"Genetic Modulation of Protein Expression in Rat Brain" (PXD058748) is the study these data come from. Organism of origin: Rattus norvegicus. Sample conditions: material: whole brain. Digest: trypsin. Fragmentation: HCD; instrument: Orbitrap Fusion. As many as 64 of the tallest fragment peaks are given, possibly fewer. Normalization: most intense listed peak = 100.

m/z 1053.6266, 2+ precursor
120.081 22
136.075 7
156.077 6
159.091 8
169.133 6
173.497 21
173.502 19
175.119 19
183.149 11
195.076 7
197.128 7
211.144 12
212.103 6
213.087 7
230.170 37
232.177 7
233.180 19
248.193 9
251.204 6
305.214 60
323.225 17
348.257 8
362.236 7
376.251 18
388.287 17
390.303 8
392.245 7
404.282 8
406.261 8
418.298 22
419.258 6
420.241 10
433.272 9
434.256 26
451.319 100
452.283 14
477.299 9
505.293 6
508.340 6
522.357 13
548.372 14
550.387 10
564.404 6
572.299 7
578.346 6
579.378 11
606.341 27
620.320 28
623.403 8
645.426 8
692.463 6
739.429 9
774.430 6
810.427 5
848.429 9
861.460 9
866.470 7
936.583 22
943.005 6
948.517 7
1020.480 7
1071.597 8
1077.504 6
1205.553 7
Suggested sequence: [+304.2071]-ATEPASPLVPFLQK[+304.2071]
Confidence: confident, 99%
Modifications: a TMTpro tag on the N-terminus and a TMTpro tag on K14
Formula: C86[13C]14H162N18[15N]4O26
Monoisotopic mass: 2105.2382 Da
Precursor error: +0.2 ppm
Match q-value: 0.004
Order not shown by the fragments: P4-A5, P7-L8, P10-F11
Annotation:
120.081 22 imm F
136.075 7 ?
156.077 6 ?
159.091 8 ?
169.133 6 ?
173.497 21 ?
173.502 19 ?
175.119 19 ?
183.149 11 ?
195.076 7 ?
197.128 7 ?
211.144 12 ?
212.103 6 ?
213.087 7 ?
230.170 37 ?
232.177 7 ?
233.180 19 ?
248.193 9 ?
251.204 6 ?
305.214 60 intact tag
323.225 17 ?
348.257 8 a1
362.236 7 ?
376.251 18 b1
388.287 17 ?
390.303 8 ?
392.245 7 ?
404.282 8 ?
406.261 8 ?
418.298 22 ?
419.258 6 ?
420.241 10 ?
433.272 9 ?
434.256 26 ?
451.319 100 y1
452.283 14 ?
477.299 9 b2
505.293 6 ?
508.340 6 ?
522.357 13 ?
548.372 14 ?
550.387 10 ?
564.404 6 ?
572.299 7 ?
578.346 6 a3
579.378 11 y2
606.341 27 b3
620.320 28 ?
623.403 8 y8^2
645.426 8 ?
692.463 6 y3
739.429 9 ?
774.430 6 b5
810.427 5 ?
848.429 9 ?
861.460 9 b6
866.470 7 ?
936.583 22 y5
943.005 6 ?
948.517 7 ?
1020.480 7 ?
1071.597 8 b8
1077.504 6 ?
1205.553 7 ?